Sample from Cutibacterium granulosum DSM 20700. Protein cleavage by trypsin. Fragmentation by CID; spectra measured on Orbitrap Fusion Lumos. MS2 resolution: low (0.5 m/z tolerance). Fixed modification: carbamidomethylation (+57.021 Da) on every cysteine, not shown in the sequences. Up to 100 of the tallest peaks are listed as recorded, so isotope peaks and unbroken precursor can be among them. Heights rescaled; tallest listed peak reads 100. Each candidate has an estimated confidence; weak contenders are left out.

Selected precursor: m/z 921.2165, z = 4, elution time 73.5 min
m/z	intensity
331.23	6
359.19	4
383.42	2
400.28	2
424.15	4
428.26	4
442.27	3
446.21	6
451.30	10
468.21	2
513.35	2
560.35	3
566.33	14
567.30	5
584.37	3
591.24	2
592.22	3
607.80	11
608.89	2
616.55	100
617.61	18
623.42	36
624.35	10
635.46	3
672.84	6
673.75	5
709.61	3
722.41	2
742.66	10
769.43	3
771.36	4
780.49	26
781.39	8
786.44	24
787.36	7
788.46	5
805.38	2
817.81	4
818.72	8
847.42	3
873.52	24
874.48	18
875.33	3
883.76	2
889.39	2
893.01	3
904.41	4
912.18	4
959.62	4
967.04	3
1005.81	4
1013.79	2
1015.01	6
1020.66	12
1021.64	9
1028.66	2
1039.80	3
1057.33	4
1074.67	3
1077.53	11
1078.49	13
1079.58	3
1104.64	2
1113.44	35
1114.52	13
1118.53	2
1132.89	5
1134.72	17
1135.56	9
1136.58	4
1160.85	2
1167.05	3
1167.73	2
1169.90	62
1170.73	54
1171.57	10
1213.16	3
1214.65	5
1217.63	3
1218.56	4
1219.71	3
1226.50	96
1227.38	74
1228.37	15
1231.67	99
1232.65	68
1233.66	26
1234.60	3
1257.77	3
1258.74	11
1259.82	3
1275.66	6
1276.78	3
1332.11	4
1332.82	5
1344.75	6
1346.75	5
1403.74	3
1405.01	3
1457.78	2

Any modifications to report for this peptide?
No.

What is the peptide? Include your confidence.
IAGAEPVSLWHADADLHGVDAVILPGGFSYGDYLR (high)

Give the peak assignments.
451.30 (y_3) | 566.33 (y_4) | 623.42 (y_5) | 786.44 (y_6) | 873.52 (y_7) | 1020.66 (y_8) | 1077.53 (y_9) | 1134.72 (y_10) | 1231.67 (y_11) | 616.55 (y_11 2+) | 1344.75 (y_12) | 1457.78 (y_13) | 442.27 (b_5) | 1113.44 (b_22 2+) | 742.66 (b_22 3+) | 1169.90 (b_23 2+) | 780.49 (b_23 3+) | 1226.50 (b_24 2+) | 769.43 (y_6-NH3) | 567.30 (y_4 M+1) | 624.35 (y_5 M+1) | 787.36 (y_6 M+1) | 1021.64 (y_8 M+1) | 1135.56 (y_10 M+1)

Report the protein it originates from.
Phosphoribosylformylglycinamidine synthase subunit PurQ (purQ, U1GIJ7), residues 25 to 59.

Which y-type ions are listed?
y3, y4, y5, y6, y7, y8, y9, y10, y11, y12 and y13.

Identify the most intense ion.
Ion: y_11 2+. m/z: 616.55. Corresponds to the last 11 residues (PGGFSYGDYLR), charge 2+.